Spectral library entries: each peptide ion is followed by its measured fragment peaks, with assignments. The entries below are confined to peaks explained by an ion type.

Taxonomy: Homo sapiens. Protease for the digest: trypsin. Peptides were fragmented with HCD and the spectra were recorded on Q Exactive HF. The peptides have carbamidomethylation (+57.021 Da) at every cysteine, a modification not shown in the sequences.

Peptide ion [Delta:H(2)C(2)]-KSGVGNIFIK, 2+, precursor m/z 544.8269
(120.080 100) [imm(F)] | (127.123 14) [a1] | (129.102 35) [y1-H2O] | (130.086 35) [y1-NH3]
(147.112 55) [y1] | (155.117 40) [b1] | (172.071 4) [internal GN] | (225.123 3) [b2-NH3]
(233.164 8) [internal IF-CO] | (242.149 4) [b2] | (242.186 3) [y2-H2O] | (260.196 20) [y2]
(261.159 3) [internal IF] | (285.155 9) [b6++] | (370.244 6) [a4] | (381.212 4) [b4-NH3]
(398.239 5) [b4] | (407.264 12) [y3] | (432.222 3) [internal GNIF] | (438.234 4) [b5-NH3]
(455.260 4) [b5] | (536.312 8) [prec-NH3++] | (551.292 3) [b6-H2O] | (552.276 40) [b6-NH3]
(569.303 40) [b6] | (654.391 15) [a7] | (664.376 3) [b7-H2O] | (665.360 33) [b7-NH3]
(682.386 37) [b7] | (691.413 5) [y6] | (801.459 6) [a8] | (812.428 11) [b8-NH3]
(829.454 15) [b8] | (847.501 7) [y8] | (934.533 10) [y9]
Confidence in the match: 0.90

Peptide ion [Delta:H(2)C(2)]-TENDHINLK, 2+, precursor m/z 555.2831
(128.070 22) [b1] | (129.102 100) [y1-H2O] | (130.086 75) [y1-NH3] | (147.112 95) [y1]
(229.118 92) [a2] | (257.113 40) [b2] | (260.197 23) [y2] | (312.695 9) [y5++]
(357.212 11) [y3-NH3] | (365.193 16) [internal HIN] | (366.177 10) [internal DHI] | (367.135 37) [internal NDH]
(371.155 8) [b3] | (374.239 42) [y3] | (480.219 21) [internal NDHI] | (486.182 14) [b4]
(487.322 19) [y4] | (595.247 21) [a5] | (623.241 36) [b5] | (624.380 19) [y5]
(836.425 13) [y7-NH3] | (850.367 9) [b7] | (853.449 31) [y7]
Confidence in the match: 0.90

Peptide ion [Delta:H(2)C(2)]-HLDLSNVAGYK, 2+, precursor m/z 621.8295
(129.102 77) [y1-H2O] | (130.086 58) [y1-NH3] | (136.075 99) [imm(Y)] | (136.087 97) [a1]
(147.112 77) [y1] | (164.081 100) [b1] | (201.123 7) [internal LS] | (202.082 7) [internal SN]
(229.118 11) [internal LD] | (249.171 18) [a2] | (277.166 35) [b2] | (310.176 21) [y2]
(367.197 32) [y3] | (392.192 41) [b3] | (438.234 23) [y4] | (505.276 22) [b4]
(574.295 13) [b5-H2O] | (592.307 10) [b5] | (688.339 22) [b6-H2O] | (706.349 60) [b6]
(777.424 14) [a7] | (805.417 25) [b7] | (876.453 12) [b8] | (933.477 18) [b9]
(966.487 18) [y9] | (1079.571 8) [y10]
Confidence in the match: 0.85